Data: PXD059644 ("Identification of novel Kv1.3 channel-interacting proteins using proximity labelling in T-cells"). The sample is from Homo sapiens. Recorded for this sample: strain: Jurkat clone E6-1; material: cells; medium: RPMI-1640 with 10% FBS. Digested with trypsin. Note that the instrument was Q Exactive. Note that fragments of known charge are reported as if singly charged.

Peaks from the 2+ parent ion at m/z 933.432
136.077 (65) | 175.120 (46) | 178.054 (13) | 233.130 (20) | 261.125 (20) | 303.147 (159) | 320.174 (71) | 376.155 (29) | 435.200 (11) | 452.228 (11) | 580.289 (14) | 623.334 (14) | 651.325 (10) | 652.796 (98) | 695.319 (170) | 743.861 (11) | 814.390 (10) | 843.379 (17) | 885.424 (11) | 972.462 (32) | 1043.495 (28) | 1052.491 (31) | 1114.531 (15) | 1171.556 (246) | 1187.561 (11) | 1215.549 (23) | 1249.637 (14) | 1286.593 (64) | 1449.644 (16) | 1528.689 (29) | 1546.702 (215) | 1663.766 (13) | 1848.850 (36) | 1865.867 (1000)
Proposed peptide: YRPYDGAASAYAQNYR (near certain)
Source protein: Protein transport protein Sec16A (SEC16A, O15027); Protein positions: 1199-1214; Observed mass: 1864.849 Da
Assignments: {"imm Y": 136.077, "y1": 175.120, "int PY-CO": 233.130, "int PY": 261.125, "b2-NH3": 303.147, "b2": 320.174, "int PYD": 376.155, "y3-NH3": 435.200, "y3": 452.228, "b4": 580.289, "y5": 651.325, "b5": 695.319, "y6": 814.390, "y7": 885.424, "y8": 972.462, "y9": 1043.495, "b10": 1052.491, "y10": 1114.531, "y11": 1171.556, "a11": 1187.561, "b11": 1215.549, "b12": 1286.593, "y13": 1449.644, "b14": 1528.689, "y14": 1546.702, "precursor": 1865.867}